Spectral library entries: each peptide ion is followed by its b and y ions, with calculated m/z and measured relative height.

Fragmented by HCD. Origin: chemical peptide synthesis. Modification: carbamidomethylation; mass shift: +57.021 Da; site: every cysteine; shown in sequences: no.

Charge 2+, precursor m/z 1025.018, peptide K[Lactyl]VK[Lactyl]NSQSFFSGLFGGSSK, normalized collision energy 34
147.113	72	y1
234.145	50	y2
300.192	45	b2
321.177	48	y3
435.220	97	y5
500.308	53	b3
582.288	100	y6
752.394	41	y8
839.426	67	y9
916.473	27	b7
986.494	59	y10
1435.685	29	y14

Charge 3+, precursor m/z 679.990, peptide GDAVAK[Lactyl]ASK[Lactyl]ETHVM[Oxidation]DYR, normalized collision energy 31
173.056	9	b2
175.119	26	y1
244.093	100	b3
338.182	84	y2
343.161	18	b4
386.695	2	b8++
414.198	5	b5
418.690	2	y6++
453.209	4	y3
469.213	3	y7++
533.735	5	y8++
600.245	9	y4
601.799	7	b11++
614.314	5	b6
670.328	14	b12++
677.309	15	y10++
699.313	4	y5
712.827	40	y11++
812.885	30	y12++
836.372	6	y6
848.404	38	y13++
897.938	8	y14++
933.457	6	y15++
937.420	1	y7
1066.462	10	y8
1202.590	1	b11
1266.578	5	y9
1353.610	8	y10
1424.647	4	y11

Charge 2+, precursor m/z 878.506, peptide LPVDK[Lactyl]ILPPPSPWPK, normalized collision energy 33
147.113	19	y1
211.144	20	b2
244.166	18	y2
310.213	5	b3
425.239	7	b4
527.298	7	y4
625.356	28	b5
711.382	10	y6
738.440	23	b6
808.435	29	y7
851.524	10	b7
905.488	100	y8
1018.572	29	y9
1131.656	9	y10
1331.772	4	y11
1446.799	6	y12

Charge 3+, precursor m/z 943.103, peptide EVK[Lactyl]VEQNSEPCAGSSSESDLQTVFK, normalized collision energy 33
147.113	4	y1
197.128	26	y3++
229.118	3	b2
294.181	100	y2
393.250	6	y3
429.234	10	b3
494.297	23	y4
558.264	6	b9++
837.867	14	b15++
937.499	5	y8
1066.542	14	y9
1085.981	4	y20++
1500.663	4	b13

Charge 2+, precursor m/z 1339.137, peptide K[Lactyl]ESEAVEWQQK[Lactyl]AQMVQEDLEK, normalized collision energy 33
147.113	23	y1
276.155	29	y2
330.166	100	b2
389.239	30	y3
417.198	72	b3
504.266	61	y4
546.241	39	b4
617.278	38	b5
633.309	49	y5
744.354	46	b11++
761.368	94	y6
845.389	26	b7
860.436	55	y7
991.477	85	y8
1119.535	18	y9
1190.572	83	y10
1390.688	47	y11
1518.747	20	y12
1646.805	22	y13

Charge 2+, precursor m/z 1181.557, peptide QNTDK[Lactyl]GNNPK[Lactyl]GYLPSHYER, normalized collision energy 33
175.119	15	y1
459.183	7	b4
467.225	19	y3
604.284	8	y4
691.316	9	y5
788.369	100	y6
901.453	25	y7
1064.516	15	y8
1121.537	44	y9
1418.706	62	y11
1646.792	7	y13
1703.814	16	y14

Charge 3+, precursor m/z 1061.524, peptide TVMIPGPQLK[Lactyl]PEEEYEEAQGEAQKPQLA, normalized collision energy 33
201.123	100	b2
203.139	7	y2
331.198	7	y3
332.164	96	b3
428.250	66	y4
445.248	14	b4
556.345	28	y5
755.441	21	y7
824.433	8	b8
884.484	8	y8
937.518	13	b9
941.505	34	y9
1069.564	12	y10
1137.634	30	b10
1140.601	16	y11
1369.661	12	y24++

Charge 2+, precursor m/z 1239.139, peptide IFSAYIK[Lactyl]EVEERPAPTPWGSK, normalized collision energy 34
147.113	34	y1
234.145	11	y2
261.160	64	b2
291.166	41	y3
348.192	56	b3
419.229	24	b4
574.298	100	y5
582.292	31	b5
772.399	28	y7
843.436	13	y8
940.489	23	y9
948.497	10	y16++
1096.590	35	y10
1109.063	11	y19++
1225.632	45	y11
1354.675	69	y12
1453.743	66	y13
1537.790	15	b12
1582.786	77	y14
1782.902	80	y15
1895.986	37	y16